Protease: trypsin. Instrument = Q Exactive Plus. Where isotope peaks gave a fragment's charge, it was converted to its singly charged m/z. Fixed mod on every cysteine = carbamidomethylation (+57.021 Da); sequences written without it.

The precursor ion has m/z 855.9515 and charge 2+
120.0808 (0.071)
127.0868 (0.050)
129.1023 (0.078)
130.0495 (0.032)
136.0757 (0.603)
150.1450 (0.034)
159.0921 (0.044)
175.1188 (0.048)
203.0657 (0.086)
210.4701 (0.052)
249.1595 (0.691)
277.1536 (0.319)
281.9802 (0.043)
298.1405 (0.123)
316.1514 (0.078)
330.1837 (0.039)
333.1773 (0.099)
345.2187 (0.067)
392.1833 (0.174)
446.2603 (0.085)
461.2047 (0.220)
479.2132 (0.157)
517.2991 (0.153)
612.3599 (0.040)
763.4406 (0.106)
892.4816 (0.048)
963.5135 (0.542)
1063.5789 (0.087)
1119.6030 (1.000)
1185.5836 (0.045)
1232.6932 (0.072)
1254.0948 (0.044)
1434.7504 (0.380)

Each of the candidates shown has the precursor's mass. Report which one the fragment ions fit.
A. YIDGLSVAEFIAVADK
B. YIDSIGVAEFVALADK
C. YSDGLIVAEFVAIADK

(B)
Matched b and y ion counts: 7 for A, 12 for B and 6 for C.

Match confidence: very strong, 99%
Fragment assignments:
| m/z | ion |
|---|---|
| 120.0808 | immonium F |
| 129.1023 | y(1)-H2O |
| 136.0757 | immonium Y |
| 203.0657 | internal DS |
| 249.1595 | a(2) |
| 277.1536 | b(2) |
| 316.1514 | y(3)-NH3 |
| 333.1773 | y(3) |
| 392.1833 | b(3) |
| 446.2603 | y(4) |
| 461.2047 | b(4)-H2O |
| 479.2132 | b(4) |
| 517.2991 | y(5) |
| 763.4406 | y(7) |
| 892.4816 | y(8) |
| 963.5135 | y(9) |
| 1119.6030 | y(11) |
| 1232.6932 | y(12) |
| 1434.7504 | y(14) |